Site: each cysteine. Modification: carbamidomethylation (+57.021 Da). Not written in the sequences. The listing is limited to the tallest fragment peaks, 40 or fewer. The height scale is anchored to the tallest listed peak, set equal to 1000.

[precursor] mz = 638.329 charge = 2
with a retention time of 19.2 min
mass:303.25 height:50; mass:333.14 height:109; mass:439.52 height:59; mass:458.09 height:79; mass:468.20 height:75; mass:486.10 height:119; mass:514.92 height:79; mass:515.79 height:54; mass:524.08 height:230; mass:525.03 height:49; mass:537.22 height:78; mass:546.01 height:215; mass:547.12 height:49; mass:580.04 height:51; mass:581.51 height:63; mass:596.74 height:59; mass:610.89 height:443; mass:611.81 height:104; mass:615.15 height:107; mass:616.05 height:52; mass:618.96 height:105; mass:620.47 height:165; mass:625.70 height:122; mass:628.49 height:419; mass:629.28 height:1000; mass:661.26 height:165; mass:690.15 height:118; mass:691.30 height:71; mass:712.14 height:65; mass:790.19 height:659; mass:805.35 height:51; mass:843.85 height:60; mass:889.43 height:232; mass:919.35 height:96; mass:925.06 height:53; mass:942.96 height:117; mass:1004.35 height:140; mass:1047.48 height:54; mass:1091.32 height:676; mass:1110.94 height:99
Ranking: {"LASDVENDVSVK": "almost certain"}
PTMs: none | Molecular formula: C53H90N14O22 | Monoisotopic mass: 1274.6354 Da | Explained intensity: 57% | Protein match: Cell division protein FtsX (C8U37_106156, A0A2T5IMH6) | Protein's organism: Trichococcus patagoniensis | Observed mass: 1274.643 Da | Residues whose order the peaks leave open: L1-A2, N7-V9, S10-K12
Annotation: y3 at 333.14 | y6 at 661.26 | y7 at 790.19 | y8 at 889.43 | y9 at 1004.35 | y10 at 1091.32 | y10++ at 546.01 | b5 at 486.10 | b6 at 615.15 | y10-H2O++ at 537.22 | b5-H2O at 468.20 | b7-NH3 at 712.14 | a5 at 458.09 | parent-H2O++ at 629.28 | b6 13C at 616.05

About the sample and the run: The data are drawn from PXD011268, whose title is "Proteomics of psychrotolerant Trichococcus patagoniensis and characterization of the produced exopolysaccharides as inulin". Taxonomy: Trichococcus patagoniensis. Sample conditions: strain: DSM 18806T; material: cells; treatment: growth at 0 °C; extract: French press lysate, in-gel tryptic digest; fraction: gel slice d. Protease used: trypsin. Mass spectrometer LTQ Orbitrap, fragmentation CID. MS2 resolution: low (0.5 m/z tolerance).